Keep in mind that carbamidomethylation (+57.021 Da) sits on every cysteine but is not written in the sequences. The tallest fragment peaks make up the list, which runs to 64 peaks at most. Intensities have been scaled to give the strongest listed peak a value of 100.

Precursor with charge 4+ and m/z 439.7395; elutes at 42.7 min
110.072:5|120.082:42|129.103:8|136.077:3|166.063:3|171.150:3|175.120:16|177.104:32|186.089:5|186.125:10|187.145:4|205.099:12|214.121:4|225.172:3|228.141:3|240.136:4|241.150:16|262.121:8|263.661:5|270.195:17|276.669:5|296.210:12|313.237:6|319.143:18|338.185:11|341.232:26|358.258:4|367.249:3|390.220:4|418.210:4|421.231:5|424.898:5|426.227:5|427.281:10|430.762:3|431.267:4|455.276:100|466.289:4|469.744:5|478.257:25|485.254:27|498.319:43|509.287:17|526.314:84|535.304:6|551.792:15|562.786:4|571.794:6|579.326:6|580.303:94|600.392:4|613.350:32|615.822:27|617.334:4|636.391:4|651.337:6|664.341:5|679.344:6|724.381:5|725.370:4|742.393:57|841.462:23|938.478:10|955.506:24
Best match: RLANAAGFNVEKFYR
Estimated confidence: 99%
Error: +4.1 ppm; Matched intensity: 86%; Bonds covered: 13 of 14; Taxon: Homo sapiens
Peak labels:
  175.120 y1 +R
  338.185 y2 +Y
  485.254 y3 +F
  613.350 y4 +K
  742.393 y5 +E
  841.462 y6 +V
  421.231 y6^2
  955.506 y7 +N
  478.257 y7^2
  551.792 y8^2 +F
  580.303 y9^2 +G
  615.822 y10^2 +A
  651.337 y11^2 +A
  270.195 b2 +RL
  341.232 b3 +A
  455.276 b4 +N
  228.141 b4^2
  526.314 b5 +A
  263.661 b5^2
  724.381 y5-18
  725.370 y5-17
  938.478 y7-17
  469.744 y7-17^2
  571.794 y9-17^2
  509.287 b5-17
  313.237 a3
  427.281 a4
  498.319 a5
  177.104 internal GF-28
  186.089 internal AN
  186.125 internal NV-28
  205.099 internal GF
  214.121 internal NV
  262.121 internal FN
  319.143 internal GFN
  418.210 internal GFNV
  120.082 imm F
  136.077 imm Y

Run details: The sample was sourced from Homo sapiens. Enzyme: trypsin. Which fragmentation method? HCD.